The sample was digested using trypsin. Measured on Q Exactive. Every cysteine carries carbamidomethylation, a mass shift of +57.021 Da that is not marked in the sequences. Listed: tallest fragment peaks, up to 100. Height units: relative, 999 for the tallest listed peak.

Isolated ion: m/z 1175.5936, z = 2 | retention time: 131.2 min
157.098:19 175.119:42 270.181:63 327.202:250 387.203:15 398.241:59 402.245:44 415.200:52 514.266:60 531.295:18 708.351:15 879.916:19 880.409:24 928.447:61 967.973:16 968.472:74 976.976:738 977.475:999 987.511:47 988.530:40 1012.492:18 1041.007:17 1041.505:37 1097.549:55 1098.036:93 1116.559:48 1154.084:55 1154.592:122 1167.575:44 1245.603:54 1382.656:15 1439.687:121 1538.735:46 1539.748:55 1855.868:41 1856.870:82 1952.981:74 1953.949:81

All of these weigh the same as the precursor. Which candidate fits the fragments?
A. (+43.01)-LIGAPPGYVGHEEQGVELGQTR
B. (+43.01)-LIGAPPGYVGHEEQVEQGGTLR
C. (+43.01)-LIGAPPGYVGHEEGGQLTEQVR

C, sequence (+43.01)-LIGAPPGYVGHEEGGQLTEQVR.

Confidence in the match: 85%
Fragment ions:
- b1, 157.098
- y1, 175.119
- b2, 270.181
- b3, 327.202
- b4, 398.241
- y3, 402.245
- internal PPGY, 415.200
- y4-NH3, 514.266
- y4, 531.295
- y16++, 879.916
- y17++, 928.447
- y18-H2O++, 967.973
- y18-NH3++, 968.472
- y18++, 976.976
- y18++ M+1, 977.475
- y9, 987.511
- y19++, 1012.492
- y20++, 1041.007
- y20++ M+1, 1041.505
- y21++, 1097.549
- y10, 1116.559
- y11, 1245.603
- y12, 1382.656
- y13, 1439.687
- y14, 1538.735
- y14 M+1, 1539.748
- y17, 1855.868
- y17 M+1, 1856.870
- y18, 1952.981